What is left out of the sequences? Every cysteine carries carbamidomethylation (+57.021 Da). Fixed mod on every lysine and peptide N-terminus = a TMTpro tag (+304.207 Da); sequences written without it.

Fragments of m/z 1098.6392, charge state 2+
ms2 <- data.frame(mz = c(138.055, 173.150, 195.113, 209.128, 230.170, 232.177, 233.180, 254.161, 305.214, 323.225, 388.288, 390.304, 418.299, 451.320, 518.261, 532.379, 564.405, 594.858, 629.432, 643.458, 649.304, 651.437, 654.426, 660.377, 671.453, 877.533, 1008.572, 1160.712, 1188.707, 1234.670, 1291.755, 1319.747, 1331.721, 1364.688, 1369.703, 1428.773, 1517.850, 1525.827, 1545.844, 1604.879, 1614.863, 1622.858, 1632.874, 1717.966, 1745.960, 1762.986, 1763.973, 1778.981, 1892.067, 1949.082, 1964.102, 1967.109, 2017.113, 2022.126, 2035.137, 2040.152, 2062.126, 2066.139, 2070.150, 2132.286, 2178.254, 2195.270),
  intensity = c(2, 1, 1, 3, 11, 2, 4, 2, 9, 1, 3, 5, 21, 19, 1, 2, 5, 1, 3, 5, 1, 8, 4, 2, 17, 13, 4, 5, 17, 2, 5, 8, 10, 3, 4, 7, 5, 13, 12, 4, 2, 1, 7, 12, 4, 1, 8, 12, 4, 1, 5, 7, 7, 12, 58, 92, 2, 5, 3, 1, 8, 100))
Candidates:
- LPRPPPPEMPESLK | confident
Molecular formula: C88[13C]14H168N20[15N]4O26S
Monoisotopic mass: 2195.2633 Da
Explained intensity: 40%
Bond coverage: 10 of 13
Protein's organism: Homo sapiens
Residues whose order the peaks leave open: P2-R3, P7-E8, P10-E11
Ions assigned:
305.214  tag ion
390.304  a_1
418.299  b_1
451.320  y_1
518.261  internal PPPPE
564.405  y_2
594.858  b_8²⁺
643.458  a_3
649.304  internal PPPPEM
651.437  y_3
654.426  b_3-NH3
660.377  b_9²⁺
671.453  b_3
877.533  y_5
1008.572  y_6
1160.712  a_8
1188.707  b_8
1234.670  y_8
1291.755  a_9
1319.747  b_9
1331.721  y_9
1428.773  y_10
1517.850  a_11
1525.827  y_11
1545.844  b_11
1604.879  a_12
1614.863  b_12-H2O
1632.874  b_12
1717.966  a_13
1745.960  b_13
1778.981  y_13

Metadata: The sample is from Homo sapiens. Protease for the digest: trypsin. Spectra were acquired on Q Exactive HF-X. These are deconvoluted peaks, so an ion of higher charge, the precursor included, can appear at its 1+ m/z.